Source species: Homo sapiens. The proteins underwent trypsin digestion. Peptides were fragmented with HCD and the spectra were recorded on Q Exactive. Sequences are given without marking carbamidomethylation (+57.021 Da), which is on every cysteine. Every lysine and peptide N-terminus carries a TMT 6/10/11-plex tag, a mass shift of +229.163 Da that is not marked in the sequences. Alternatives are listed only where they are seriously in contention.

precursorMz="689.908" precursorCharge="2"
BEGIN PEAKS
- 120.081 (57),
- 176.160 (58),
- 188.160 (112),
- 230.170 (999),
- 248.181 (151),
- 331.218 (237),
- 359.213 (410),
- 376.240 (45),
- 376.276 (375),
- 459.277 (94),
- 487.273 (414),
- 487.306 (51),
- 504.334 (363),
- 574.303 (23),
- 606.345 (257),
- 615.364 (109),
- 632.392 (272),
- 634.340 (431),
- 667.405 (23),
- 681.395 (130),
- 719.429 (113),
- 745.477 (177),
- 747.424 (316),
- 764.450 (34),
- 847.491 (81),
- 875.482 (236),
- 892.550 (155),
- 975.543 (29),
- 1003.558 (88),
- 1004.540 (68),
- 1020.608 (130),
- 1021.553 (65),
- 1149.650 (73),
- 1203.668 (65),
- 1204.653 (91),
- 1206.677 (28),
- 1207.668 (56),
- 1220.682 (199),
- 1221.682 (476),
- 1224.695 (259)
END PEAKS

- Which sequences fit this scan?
  EQFLQQK
Est. probability: 99%

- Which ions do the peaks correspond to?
  376.276 y1; 504.334 y2; 632.392 y3; 745.477 y4; 892.550 y5; 1020.608 y6; 359.213 b1; 487.273 b2; 634.340 b3; 747.424 b4; 875.482 b5; 487.306 y2-NH3; 615.364 y3-NH3; 331.218 a1; 459.277 a2; 606.345 a3; 719.429 a4; 847.491 a5; 681.395 precursor-NH3²⁺; 120.081 F immonium; 230.170 whole tag

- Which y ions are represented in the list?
  y1, y2, y3, y4, y5 and y6.

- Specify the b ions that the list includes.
  b1, b2, b3, b4 and b5.